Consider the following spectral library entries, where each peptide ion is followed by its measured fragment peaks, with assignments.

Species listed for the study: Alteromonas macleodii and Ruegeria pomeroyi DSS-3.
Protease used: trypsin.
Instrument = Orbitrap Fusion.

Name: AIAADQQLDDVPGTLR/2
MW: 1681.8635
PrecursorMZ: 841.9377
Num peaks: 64
157.131 24 a2
175.119 16 y1
185.128 36 b2
207.112 6
211.141 3
235.107 5
240.095 3
244.092 9 internal-DQ
256.165 31 b3
257.124 4 internal-QQ
257.165 3
258.108 9 internal-AAD
275.134 4
284.157 3
288.202 26 y2
299.208 4 a4
306.143 3
315.129 5 internal-ADQ
327.202 6 b4
353.180 4
355.122 3
372.150 4 internal-DQQ
386.166 7 internal-AADQ
424.219 4 b5-H2O
442.232 4 b5
443.184 4 internal-ADQQ
446.273 5 y4
457.204 3
514.226 4
515.329 3
526.297 8 y5-NH3
543.324 100 y5
570.290 4 b6
583.240 3
584.350 3
589.272 4
612.322 3 y11-H2O(2+)
627.309 3
642.392 40 y6
698.348 5 b7
717.389 3
757.418 20 y7
788.421 4
811.443 3
872.445 35 y8
875.456 17
951.958 3
974.527 8
985.529 37 y9
1045.562 7
1095.581 4 y10-H2O
1096.564 10 y10-NH3
1100.608 6
1113.588 21 y10
1146.043 3
1146.520 3
1174.622 4
1224.622 9 y11-NH3
1241.647 13 y11
1356.675 21 y12
1396.756 17
1418.704 3
1427.708 10 y13
1498.741 9 y14
Reliability: 0.99

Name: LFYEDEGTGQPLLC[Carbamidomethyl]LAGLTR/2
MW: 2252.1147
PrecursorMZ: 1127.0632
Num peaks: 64
175.119 7 y1
187.071 3 internal-EG
226.154 3
233.164 13 a2
244.165 15
245.077 4 internal-ED
261.159 18 b2
265.118 4 internal-YE-CO
276.166 8 y2
283.144 6 internal-FY-CO
293.113 7 internal-YE
311.139 4 internal-FY
331.196 8
355.123 8
379.200 3
389.250 3 y3
408.141 11 internal-YED
424.222 6 b3
430.266 4
440.181 3 internal-FYE
446.273 14 y4
490.192 3
517.310 14 y5
518.192 4
553.264 3 b4
555.211 3 internal-FYED
601.225 18
619.235 8
629.310 3
630.395 8 y6
650.277 3 b5-H2O
668.293 3 b5
714.310 7
790.424 22 y7
872.468 5
903.505 11 y8
994.422 3 b9-H2O
1016.597 2 y9
1096.620 3 y10-NH3
1113.644 100 y10
1122.468 3 b10-H2O
1140.503 2
1241.706 8 y11
1298.725 29 y12
1365.727 5
1399.771 11 y13
1429.717 7
1430.723 10
1433.713 2
1439.779 3 y14-NH3
1451.698 9
1456.792 27 y14
1483.596 4
1501.759 3
1503.763 3
1522.745 3
1585.830 10 y15
1700.873 10 y16
1824.792 9
1829.911 6 y17
1923.870 3
1992.911 4
1993.943 4
2010.909 6
Reliability: 0.99

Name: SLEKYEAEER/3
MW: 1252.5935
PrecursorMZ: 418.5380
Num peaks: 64
157.133 5
158.092 10 y1-NH3
159.092 4
170.060 3
171.113 26
173.128 100 a2
175.119 31 y1
185.128 3
187.086 16
195.113 3
199.086 3
201.086 3 internal-EA
201.123 9 b2
215.102 3
215.137 3
216.113 27
222.123 9
223.107 3
232.140 3
240.134 32 internal-EK-H2O
244.108 14 y4-NH3(2+)
258.144 4 internal-EK
259.140 5
265.118 3 internal-YE-CO
269.124 3
276.166 19
286.144 3
287.134 4 y2-NH3
293.112 4 internal-YE
302.145 4
304.161 29 y2
319.172 6
320.159 3
360.198 2
375.202 3
385.185 6
401.214 5
403.197 7 internal-EKY-H2O
405.211 3
415.196 3 y3-H2O
421.208 7 internal-EKY
433.204 14 y3
450.212 30
452.212 4
462.724 6 y7(2+)
475.228 3
476.246 18
488.247 5
504.241 35 y4
518.240 9 y8-H2O(2+)
532.243 4
565.239 36
574.307 3
591.272 44
615.273 9 y5-H2O
633.283 29 y5
651.308 12
664.307 34
722.344 7
735.344 19
760.325 6
779.323 2 y6-NH3
796.346 56 y6
924.440 3 y7
Reliability: 0.99

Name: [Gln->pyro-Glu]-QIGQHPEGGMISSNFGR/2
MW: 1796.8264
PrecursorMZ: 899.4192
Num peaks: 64
158.089 2 y1-NH3
175.116 6 y1
186.084 5
200.135 4
221.099 2
232.140 3 y2
235.118 4 internal-HP
276.166 24
277.164 2
278.120 2
295.147 2
295.208 2
299.171 8 internal-IGQ
346.145 2
379.204 2 y3
410.198 2 b4
428.250 4
501.249 2
502.240 7
503.263 3
519.267 37 a5
527.317 3
529.251 3 b5-H2O
530.233 3 b5-NH3
545.260 2
547.261 35 b5
580.282 3 y5
624.302 2
625.292 3
626.292 9 y12(2+)
642.319 35
667.315 7 y6
685.817 7 y13-H2O(2+)
694.820 7 y13(2+)
741.390 7
773.359 6 b7
780.397 4 y7
787.358 2 y15(2+)
840.460 4
855.487 2
890.408 4 parent-H2O(2+)
890.908 8 parent-NH3(2+)
941.503 8
968.451 3 y9
1018.443 3 b10
1025.481 18 y10
1054.584 3
1055.598 4
1131.538 3 b11
1141.618 7
1154.489 7
1155.510 3
1155.691 3
1233.566 5 y12-H2O
1251.576 100 y12
1269.676 6
1276.661 2
1369.755 2
1388.640 3 y13
1389.661 3
1483.764 2
1484.753 3
1485.781 2
1597.861 2
Reliability: 0.99